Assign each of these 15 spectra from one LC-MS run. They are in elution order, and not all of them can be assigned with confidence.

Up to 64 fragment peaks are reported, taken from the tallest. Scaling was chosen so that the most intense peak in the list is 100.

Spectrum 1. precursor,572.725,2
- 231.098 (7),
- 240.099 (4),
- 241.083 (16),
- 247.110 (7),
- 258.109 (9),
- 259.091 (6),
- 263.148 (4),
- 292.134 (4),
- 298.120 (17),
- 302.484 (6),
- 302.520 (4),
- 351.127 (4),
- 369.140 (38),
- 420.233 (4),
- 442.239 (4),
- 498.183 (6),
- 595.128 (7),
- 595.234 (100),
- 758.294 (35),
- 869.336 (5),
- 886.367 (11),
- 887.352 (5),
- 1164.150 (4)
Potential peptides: {"EEQYPC[Cysteinyl]TR": "85%", "other": "15%"}
Labelled peaks: 498.18 y_3, 595.23 y_4, 298.12 y_4^2, 758.29 y_5, 886.37 y_6, 259.09 b_2, 869.34 y_6-17, 241.08 b_2-18, 369.14 b_3-18, 231.10 a_2, 240.10 internal EQ-18, 258.11 internal EQ

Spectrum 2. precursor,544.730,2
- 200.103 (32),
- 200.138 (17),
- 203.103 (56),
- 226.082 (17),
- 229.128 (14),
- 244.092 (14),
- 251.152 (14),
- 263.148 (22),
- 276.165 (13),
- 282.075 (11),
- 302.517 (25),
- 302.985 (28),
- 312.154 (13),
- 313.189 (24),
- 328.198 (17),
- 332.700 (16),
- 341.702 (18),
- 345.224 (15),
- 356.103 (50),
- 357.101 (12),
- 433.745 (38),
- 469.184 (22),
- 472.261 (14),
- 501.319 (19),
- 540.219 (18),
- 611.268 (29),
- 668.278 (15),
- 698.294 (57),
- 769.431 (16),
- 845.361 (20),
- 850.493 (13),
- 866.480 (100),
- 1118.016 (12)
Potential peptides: {"ENFSC[Cysteinyl]LTR": "90%"}
Labelled peaks: 276.17 y_2, 611.27 y_4, 698.29 y_5, 845.36 y_6, 244.09 b_2, 226.08 b_2-18

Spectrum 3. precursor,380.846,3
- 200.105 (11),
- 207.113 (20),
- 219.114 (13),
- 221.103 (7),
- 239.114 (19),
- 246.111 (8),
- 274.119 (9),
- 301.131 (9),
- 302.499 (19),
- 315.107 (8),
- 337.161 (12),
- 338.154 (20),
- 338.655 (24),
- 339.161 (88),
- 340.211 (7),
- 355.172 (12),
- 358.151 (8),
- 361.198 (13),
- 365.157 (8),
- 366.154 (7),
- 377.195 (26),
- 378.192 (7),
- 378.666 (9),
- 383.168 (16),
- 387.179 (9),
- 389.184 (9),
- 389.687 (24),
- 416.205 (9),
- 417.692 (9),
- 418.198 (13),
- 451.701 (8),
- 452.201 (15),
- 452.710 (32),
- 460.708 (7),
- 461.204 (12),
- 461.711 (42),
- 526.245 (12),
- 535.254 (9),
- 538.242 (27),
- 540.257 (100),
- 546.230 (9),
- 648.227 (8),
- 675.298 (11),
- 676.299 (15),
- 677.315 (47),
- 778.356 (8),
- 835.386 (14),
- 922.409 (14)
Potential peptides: not identified

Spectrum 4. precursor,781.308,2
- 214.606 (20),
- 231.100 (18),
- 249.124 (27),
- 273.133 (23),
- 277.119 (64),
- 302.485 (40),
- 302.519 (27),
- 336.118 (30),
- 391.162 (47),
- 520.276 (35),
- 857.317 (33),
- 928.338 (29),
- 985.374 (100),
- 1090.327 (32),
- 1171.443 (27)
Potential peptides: {"FENWGAC[Cysteinyl]DGGTGTK": "40%", "other": "60%"}
Labelled peaks: 520.28 y_6, 857.32 y_8, 928.34 y_9, 985.37 y_10, 1171.44 y_11, 277.12 b_2, 391.16 b_3, 249.12 a_2

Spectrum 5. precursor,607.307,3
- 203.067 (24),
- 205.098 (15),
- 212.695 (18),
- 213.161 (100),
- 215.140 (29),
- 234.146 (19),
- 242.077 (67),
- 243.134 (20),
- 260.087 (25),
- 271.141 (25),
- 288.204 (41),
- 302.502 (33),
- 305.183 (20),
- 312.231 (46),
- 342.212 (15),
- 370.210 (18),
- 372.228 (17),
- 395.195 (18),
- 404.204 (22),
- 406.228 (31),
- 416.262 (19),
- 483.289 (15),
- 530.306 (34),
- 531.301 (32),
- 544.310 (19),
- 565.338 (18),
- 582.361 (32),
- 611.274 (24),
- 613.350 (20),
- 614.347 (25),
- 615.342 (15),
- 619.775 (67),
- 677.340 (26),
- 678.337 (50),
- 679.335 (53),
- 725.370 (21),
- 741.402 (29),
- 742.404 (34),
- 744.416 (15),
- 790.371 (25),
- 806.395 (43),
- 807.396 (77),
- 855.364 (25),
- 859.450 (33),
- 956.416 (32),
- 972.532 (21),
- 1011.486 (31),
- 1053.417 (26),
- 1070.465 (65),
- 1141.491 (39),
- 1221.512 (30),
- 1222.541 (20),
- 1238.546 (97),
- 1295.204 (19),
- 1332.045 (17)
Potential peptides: {"VIVVGNPANTNC[Cysteinyl]LTASK": "85%", "other": "15%"}
Labelled peaks: 234.15 y_2, 305.18 y_3, 406.23 y_4, 855.36 y_7, 956.42 y_8, 1070.47 y_9, 1141.49 y_10, 1238.55 y_11, 619.78 y_11^2, 213.16 b_2, 312.23 b_3, 582.36 b_6, 1053.42 y_9-17, 1221.51 y_11-17, 611.27 y_11-17^2, 565.34 b_6-17, 271.14 internal VGN, 370.21 internal VVGN

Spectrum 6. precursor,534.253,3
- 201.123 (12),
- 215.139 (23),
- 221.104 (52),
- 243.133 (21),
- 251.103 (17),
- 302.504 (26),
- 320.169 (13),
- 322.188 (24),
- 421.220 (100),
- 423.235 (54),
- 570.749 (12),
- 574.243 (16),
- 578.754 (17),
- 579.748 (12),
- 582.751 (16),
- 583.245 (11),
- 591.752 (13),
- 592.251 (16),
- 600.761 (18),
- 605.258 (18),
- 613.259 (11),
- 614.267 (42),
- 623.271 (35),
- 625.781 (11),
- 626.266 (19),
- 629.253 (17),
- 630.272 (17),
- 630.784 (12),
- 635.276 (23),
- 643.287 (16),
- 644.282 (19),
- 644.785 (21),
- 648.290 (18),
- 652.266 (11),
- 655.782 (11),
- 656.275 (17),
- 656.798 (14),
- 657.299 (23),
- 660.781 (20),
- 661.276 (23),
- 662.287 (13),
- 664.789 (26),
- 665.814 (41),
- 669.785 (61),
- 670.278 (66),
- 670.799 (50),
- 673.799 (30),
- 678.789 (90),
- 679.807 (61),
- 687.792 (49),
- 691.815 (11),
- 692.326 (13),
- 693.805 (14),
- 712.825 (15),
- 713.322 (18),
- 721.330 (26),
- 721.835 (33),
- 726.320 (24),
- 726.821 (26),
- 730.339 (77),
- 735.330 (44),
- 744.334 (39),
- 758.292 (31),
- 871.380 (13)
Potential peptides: unknown

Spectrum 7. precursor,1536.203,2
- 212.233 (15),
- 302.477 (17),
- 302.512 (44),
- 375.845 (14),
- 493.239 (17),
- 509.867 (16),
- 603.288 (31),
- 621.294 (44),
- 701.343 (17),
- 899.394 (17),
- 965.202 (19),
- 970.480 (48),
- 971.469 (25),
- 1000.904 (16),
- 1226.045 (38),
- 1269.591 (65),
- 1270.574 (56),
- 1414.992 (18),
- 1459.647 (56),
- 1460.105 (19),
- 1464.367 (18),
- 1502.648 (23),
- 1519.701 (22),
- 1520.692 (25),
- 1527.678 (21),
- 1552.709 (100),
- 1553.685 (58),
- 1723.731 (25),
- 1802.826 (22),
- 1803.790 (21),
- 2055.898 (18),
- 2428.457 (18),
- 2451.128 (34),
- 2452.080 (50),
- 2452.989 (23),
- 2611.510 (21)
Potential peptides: {"GPP[Oxidation]GPAGAP[Oxidation]GPQGFQGNPGEP[Oxidation]GEP[Oxidation]GVSGPMGPR": "35%", "other": "65%"}
Labelled peaks: 701.34 y_7, 970.48 y_10, 1269.59 y_13, 1552.71 y_16, 2055.90 y_21, 2451.13 y_25, 1226.05 y_25^2, 493.24 b_6, 621.29 b_8, 1519.70 b_17, 1802.83 b_20, 603.29 b_8-18, 1502.65 b_17-17, 1527.68 precursor-17^2, 1520.69 b_17 13C

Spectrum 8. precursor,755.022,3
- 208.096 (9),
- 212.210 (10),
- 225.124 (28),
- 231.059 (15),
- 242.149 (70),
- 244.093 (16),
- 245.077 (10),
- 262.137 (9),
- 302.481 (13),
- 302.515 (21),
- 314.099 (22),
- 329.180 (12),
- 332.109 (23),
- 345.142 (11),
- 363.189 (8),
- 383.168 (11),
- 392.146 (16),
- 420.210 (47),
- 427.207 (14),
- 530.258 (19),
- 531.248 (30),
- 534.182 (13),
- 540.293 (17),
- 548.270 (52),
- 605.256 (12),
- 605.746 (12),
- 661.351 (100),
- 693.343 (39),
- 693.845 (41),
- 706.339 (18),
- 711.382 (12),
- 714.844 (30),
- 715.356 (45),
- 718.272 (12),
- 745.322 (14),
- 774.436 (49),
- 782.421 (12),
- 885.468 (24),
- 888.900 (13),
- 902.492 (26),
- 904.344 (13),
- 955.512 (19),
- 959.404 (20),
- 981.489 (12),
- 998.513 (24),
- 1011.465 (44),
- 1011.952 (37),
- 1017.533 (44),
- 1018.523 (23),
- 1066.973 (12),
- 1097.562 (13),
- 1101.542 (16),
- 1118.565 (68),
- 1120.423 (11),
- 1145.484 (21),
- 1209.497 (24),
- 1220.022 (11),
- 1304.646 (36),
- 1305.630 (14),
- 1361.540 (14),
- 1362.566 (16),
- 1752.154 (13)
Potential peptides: {"LQSGTHC[Cysteinyl]LWTDQLLQGSEK": "85%", "other": "15%"}
Labelled peaks: 363.19 y_3, 420.21 y_4, 548.27 y_5, 661.35 y_6, 774.44 y_7, 902.49 y_8, 1017.53 y_9, 1118.57 y_10, 1304.65 y_11, 888.90 y_14^2, 1011.47 y_17^2, 242.15 b_2, 329.18 b_3, 959.40 b_8, 1145.48 b_9, 1361.54 b_11, 745.32 b_12^2, 530.26 y_5-18, 531.25 y_5-17, 885.47 y_8-17, 1101.54 y_10-17, 1066.97 y_18-17^2, 225.12 b_2-17, 244.09 internal DQ, 345.14 internal TDQ, 383.17 internal SGTH

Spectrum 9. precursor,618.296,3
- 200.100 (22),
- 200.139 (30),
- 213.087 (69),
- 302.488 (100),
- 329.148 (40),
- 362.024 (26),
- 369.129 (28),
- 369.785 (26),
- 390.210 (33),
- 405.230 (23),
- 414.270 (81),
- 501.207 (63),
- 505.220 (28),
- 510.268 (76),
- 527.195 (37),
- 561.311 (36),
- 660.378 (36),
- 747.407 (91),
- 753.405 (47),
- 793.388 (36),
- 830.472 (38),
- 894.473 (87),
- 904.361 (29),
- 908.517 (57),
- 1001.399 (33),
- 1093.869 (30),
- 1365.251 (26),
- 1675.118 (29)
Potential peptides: {"GFGHIGIAVPDVYSAC[Cysteinyl]K": "40%", "other": "60%"}
Labelled peaks: 369.13 y_2, 527.20 y_4, 904.36 y_7, 1001.40 y_8, 501.21 y_8^2, 753.41 b_8

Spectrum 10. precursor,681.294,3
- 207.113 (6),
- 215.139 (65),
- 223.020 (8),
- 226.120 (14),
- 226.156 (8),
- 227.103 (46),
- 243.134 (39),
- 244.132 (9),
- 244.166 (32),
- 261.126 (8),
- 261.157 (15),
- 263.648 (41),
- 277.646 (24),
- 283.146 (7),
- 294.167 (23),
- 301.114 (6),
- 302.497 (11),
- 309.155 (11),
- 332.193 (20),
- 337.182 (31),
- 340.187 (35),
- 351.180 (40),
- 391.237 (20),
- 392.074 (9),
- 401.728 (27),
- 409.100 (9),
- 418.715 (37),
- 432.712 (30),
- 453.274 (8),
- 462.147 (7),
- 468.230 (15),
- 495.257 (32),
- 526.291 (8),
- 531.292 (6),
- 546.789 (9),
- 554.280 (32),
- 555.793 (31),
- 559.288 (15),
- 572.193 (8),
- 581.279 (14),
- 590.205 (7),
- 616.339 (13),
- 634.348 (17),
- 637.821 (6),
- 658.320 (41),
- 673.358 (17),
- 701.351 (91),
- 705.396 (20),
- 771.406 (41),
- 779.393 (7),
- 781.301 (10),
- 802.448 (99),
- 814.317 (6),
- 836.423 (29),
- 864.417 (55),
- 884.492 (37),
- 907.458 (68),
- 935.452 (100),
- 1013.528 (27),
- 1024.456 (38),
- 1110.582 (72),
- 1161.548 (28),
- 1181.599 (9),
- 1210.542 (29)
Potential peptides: {"LESSDGDGAWC[Cysteinyl]PAGSVFPK": "40%", "other": "60%"}
Labelled peaks: 244.17 y_2, 391.24 y_3, 705.40 y_7, 802.45 y_8, 401.73 y_8^2, 1024.46 y_9, 1210.54 y_10, 243.13 b_2, 226.16 y_2-18, 814.32 b_9-18, 215.14 a_2, 226.12 internal PAG, 301.11 internal GDGA, 559.29 internal PAGSVF

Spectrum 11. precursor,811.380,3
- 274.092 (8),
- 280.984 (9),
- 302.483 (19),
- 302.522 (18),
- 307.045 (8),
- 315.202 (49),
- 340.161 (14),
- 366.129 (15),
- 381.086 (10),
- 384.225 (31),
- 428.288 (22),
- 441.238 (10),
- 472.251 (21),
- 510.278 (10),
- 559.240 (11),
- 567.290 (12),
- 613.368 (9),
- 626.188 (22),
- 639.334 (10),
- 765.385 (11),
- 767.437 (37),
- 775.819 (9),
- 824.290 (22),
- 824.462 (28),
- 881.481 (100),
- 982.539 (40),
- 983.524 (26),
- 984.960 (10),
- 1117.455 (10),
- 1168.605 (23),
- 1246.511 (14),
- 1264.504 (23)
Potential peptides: {"C[Cysteinyl]SATGSPTPTLEWTGGPGGQLPAK": "35%", "other": "65%"}
Labelled peaks: 315.20 y_3, 428.29 y_4, 613.37 y_6, 767.44 y_8, 384.23 y_8^2, 824.46 y_9, 881.48 y_10, 441.24 y_10^2, 982.54 y_11, 1168.61 y_12, 381.09 b_3, 626.19 b_6, 824.29 b_8, 1264.50 b_12, 1117.46 b_11-18, 1246.51 b_12-18, 340.16 internal PGGQ, 639.33 internal PTPTLE

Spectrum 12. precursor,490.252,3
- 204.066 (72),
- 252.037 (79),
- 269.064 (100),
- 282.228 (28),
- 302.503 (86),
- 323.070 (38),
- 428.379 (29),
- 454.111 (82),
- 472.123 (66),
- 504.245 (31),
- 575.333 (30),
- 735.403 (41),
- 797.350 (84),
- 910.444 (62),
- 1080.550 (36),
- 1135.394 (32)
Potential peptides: {"LSSTGLIC[Cysteinyl]IDSLK": "40%", "other": "60%"}
Labelled peaks: 575.33 y_5, 797.35 y_6, 910.44 y_7, 1080.55 y_9

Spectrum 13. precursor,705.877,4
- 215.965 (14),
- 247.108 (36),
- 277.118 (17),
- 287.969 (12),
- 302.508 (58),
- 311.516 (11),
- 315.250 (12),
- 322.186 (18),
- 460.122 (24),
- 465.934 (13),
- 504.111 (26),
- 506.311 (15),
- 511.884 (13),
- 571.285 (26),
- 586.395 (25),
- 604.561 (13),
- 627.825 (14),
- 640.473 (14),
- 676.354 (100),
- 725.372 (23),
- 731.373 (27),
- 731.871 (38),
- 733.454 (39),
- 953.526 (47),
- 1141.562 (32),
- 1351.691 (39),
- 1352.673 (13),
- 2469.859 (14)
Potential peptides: {"AHLALSTISAFEVQPISTEVHEGGVAR as its M+1 isotope": "60%", "other": "40%"}
Labelled peaks: 725.37 y_7, 1141.56 y_11, 571.29 y_11^2, 627.83 y_12^2, 1351.69 y_13, 676.35 y_13^2, 322.19 b_3, 506.31 b_5, 731.37 y_14-18^2, 731.87 y_14-17^2, 277.12 internal FE

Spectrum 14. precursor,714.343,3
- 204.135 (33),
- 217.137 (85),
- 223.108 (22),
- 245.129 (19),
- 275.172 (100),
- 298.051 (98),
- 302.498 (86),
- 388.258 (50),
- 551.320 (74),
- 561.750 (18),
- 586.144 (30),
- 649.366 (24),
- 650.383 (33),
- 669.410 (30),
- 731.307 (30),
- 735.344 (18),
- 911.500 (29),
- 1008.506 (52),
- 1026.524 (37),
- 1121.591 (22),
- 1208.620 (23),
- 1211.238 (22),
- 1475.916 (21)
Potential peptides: {"IMNGEADAMSLD[Dehydrated]GGFVYIAGK": "60%", "IMNGEADAMS[Dehydrated]LDGGFVYIAGK": "20%", "other": "20%"}
Labelled peaks for the leading candidate: 204.14 y_2, 275.17 y_3, 388.26 y_4, 551.32 y_5, 650.38 y_6, 911.50 y_9, 1008.51 y_10, 1121.59 y_11, 1208.62 y_12, 245.13 b_2, 731.31 b_7, 217.14 a_2

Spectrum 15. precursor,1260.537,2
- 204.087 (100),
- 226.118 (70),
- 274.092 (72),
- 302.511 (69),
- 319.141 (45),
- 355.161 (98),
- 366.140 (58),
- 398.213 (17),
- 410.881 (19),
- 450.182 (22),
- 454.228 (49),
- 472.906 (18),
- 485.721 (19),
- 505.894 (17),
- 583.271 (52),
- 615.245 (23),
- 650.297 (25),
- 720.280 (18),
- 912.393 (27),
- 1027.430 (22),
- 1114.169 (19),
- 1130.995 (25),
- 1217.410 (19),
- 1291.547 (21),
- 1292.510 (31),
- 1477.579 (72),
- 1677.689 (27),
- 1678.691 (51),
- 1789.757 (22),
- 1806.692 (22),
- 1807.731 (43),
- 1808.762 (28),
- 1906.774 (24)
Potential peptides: {"MEPQEVESLGETYDFDSIMHY": "90%"}
Labelled peaks: 319.14 y_2, 450.18 y_3, 650.30 y_5, 912.39 y_7, 1027.43 y_8, 1291.55 y_10, 1477.58 y_12, 1677.69 y_14, 615.25 b_5, 355.16 internal EPQ, 454.23 internal PQEV, 583.27 internal PQEVE, 1678.69 y_14 13C

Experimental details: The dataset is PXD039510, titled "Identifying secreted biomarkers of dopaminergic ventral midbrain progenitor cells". Sample: Homo sapiens. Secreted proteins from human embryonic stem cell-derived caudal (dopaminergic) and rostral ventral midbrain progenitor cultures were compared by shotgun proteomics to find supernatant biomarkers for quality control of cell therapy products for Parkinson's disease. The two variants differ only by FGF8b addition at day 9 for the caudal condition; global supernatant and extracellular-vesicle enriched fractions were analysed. The sample: method: label-free LC-MS/MS, Q Exactive HF-X. Protein cleavage by trypsin. The data were collected using HCD fragmentation.